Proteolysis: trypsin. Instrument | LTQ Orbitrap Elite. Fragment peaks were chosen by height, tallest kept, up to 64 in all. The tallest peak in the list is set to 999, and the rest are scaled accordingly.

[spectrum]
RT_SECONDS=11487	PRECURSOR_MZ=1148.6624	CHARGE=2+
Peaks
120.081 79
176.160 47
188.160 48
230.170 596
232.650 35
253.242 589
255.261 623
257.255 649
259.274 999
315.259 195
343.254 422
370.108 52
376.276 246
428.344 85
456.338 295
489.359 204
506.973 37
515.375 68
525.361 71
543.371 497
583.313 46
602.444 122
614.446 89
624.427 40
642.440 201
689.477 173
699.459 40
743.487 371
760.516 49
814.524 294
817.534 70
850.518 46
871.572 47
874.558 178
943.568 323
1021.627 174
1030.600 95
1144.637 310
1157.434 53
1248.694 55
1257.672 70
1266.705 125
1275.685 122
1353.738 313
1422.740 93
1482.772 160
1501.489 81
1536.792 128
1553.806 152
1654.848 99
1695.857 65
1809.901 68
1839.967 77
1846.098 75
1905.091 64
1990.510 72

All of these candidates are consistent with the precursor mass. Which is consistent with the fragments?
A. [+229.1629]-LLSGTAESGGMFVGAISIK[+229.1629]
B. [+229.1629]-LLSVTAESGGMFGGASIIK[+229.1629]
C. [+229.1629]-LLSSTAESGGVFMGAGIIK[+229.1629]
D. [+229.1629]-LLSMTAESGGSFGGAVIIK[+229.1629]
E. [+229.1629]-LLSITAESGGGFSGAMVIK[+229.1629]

It's B: [+229.1629]-LLSVTAESGGMFGGASIIK[+229.1629]. Compare the matched b and y ions: 9 for A, 24 for B, 6 for C, 6 for D and 5 for E.

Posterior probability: 90%
Annotation: 120.081 is imm(F) | 230.170 is tag ion | 315.259 is a1 | 343.254 is b1 | 376.276 is y1 | 428.344 is a2 | 456.338 is b2 | 489.359 is y2 | 515.375 is a3 | 525.361 is b3-18 | 543.371 is b3 | 602.444 is y3 | 614.446 is a4 | 624.427 is b4-18 | 642.440 is b4 | 689.477 is y4 | 743.487 is b5 | 760.516 is y5 | 814.524 is b6 | 817.534 is y6 | 874.558 is y7 | 943.568 is b7 | 1021.627 is y8 | 1030.600 is b8 | 1144.637 is b10 | 1248.694 is y11-18 | 1257.672 is b11-18 | 1266.705 is y11 | 1275.685 is b11 | 1353.738 is y12 | 1422.740 is b12 | 1482.772 is y13 | 1536.792 is b14 | 1553.806 is y14